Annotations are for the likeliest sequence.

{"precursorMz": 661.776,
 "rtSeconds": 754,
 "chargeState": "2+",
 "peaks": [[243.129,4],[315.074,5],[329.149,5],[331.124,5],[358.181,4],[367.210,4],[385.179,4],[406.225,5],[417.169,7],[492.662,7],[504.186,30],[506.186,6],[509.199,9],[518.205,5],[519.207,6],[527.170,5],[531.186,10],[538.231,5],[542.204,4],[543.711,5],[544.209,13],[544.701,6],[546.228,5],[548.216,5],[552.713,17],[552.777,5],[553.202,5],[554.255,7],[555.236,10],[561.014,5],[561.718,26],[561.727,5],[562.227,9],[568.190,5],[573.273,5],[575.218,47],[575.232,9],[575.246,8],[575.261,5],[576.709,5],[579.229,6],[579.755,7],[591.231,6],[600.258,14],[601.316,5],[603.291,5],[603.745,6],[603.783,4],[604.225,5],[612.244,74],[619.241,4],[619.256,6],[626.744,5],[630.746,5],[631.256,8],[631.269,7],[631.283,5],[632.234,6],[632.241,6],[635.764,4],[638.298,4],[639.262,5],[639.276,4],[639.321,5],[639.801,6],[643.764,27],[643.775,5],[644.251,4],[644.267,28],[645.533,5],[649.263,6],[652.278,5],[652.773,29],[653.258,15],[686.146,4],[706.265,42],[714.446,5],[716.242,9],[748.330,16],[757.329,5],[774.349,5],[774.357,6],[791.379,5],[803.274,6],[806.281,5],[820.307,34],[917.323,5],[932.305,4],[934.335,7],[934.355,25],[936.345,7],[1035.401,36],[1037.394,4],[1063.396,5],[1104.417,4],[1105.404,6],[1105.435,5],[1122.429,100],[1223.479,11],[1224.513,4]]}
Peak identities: [(504.19, "y3 +Y(+79.97)NK"), (575.22, "y4 +A"), (706.27, "y5 +M"), (820.31, "y6 +N"), (934.36, "y7 +N"), (1035.40, "y8 +T"), (518.21, "y8++"), (1122.43, "y9 +S"), (561.72, "y9++"), (1223.48, "y10 +T"), (612.24, "y10++"), (748.33, "b7"), (803.27, "y6-NH3"), (917.32, "y7-NH3"), (509.20, "y8-H2O++"), (1104.42, "y9-H2O"), (1105.40, "y9-NH3"), (552.71, "y9-H2O++"), (553.20, "y9-NH3++"), (600.26, "b6-NH3"), (652.77, "prec-H2O++"), (653.26, "prec-NH3++"), (315.07, "AY(+79.97) internal")]
Leading candidate: VTSTNNMAY(+79.97)NK
Assignment confidence: near certain
Modifications: phosphorylation on Y9 | Theoretical neutral mass: 1321.5374 Da | Intensity explained: 54% | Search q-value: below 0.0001 | Protein match: PDZ and LIM domain protein 5 (PDLIM5, Q96HC4) | Position in protein: 117-127 | Taxon: Homo sapiens | Residues the ladder does not order: Y9-K11

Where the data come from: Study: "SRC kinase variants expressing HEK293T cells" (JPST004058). Sample from Homo sapiens. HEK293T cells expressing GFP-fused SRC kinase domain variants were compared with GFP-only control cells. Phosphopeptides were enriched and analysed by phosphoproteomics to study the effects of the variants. Recorded for this sample: strain: HEK293T; material: cell lysate; extract: TiO2 phosphopeptide enrichment. The sample was digested using trypsin.